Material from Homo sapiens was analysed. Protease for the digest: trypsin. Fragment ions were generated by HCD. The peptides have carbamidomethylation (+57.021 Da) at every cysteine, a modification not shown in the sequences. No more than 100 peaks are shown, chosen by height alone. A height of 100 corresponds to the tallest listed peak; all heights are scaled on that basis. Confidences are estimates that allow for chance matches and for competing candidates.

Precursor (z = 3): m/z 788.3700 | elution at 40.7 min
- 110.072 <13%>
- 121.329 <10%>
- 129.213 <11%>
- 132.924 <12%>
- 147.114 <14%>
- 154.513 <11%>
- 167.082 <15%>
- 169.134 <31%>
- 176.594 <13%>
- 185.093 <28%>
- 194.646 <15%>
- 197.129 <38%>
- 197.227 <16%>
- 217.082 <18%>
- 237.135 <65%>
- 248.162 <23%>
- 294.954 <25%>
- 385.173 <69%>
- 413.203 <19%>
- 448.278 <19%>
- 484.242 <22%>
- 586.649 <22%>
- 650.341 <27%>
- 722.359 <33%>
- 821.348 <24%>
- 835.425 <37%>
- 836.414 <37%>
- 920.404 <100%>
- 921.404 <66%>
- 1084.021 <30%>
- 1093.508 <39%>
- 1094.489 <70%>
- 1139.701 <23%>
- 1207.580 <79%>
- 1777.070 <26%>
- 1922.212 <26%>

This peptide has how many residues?
A total of 22 residues.

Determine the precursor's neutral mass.
2362.088 Da, i.e. (m/z − 1.00728) × 3.

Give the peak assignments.
110.072: immonium H
147.114: y1
167.082: int PS-H2O
169.134: a2
185.093: int PS
197.129: b2
217.082: int SE
237.135: int VH
248.162: y2
385.173: int PSEA
413.203: b4
448.278: y4
484.242: b5
650.341: y6
722.359: y13(2+)
836.414: y8
920.404: b9
921.404: b9+i
1094.489: y10
1207.580: y11

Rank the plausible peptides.
VPSEASFSDVHLEEGESN(deam)SLTK
Confidence: high, 99%
Close rivals: none

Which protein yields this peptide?
Conserved oligomeric Golgi complex subunit 3 (COG3, Q96JB2), residues 509 to 530.

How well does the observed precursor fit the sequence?
The deviation from the calculated m/z of 788.3677 is +2.9 ppm.